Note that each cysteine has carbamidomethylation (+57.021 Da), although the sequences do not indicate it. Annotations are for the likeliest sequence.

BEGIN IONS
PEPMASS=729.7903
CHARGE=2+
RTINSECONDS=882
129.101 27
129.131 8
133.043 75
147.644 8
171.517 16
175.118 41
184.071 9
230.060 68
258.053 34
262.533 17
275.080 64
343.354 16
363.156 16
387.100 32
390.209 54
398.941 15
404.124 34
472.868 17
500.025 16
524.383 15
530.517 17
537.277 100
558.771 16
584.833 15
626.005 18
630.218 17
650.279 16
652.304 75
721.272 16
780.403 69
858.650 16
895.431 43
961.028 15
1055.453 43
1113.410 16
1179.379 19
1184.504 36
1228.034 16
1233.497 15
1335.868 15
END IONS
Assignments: y1 (175.118) | y3 (390.209) | y4 (537.277) | y5 (652.304) | y6 (780.403) | y7 (895.431) | y8 (1055.453) | y9 (1184.504) | b2 (275.080) | b3 (404.124) | b2-NH3 (258.053) | b3-NH3 (387.100) | a1 (133.043) | precursor-NH3++ (721.272)
Ranked matches: {"CNECDKDFSQR": 0.99}
Modified residues: only the fixed ones
Chemical formula: C56H87N19O23S2
Theoretical neutral mass: 1457.5664 Da
Error: -0.2 ppm
Intensity explained: 61%
Bonds covered: 8 of 10
Measured neutral mass: 1457.566 Da
Stretches of unproven order: C1-N2, S9-Q10

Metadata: Sample details: run type: standard. The fragmentation method was HCD. The sample consists of synthetic peptides.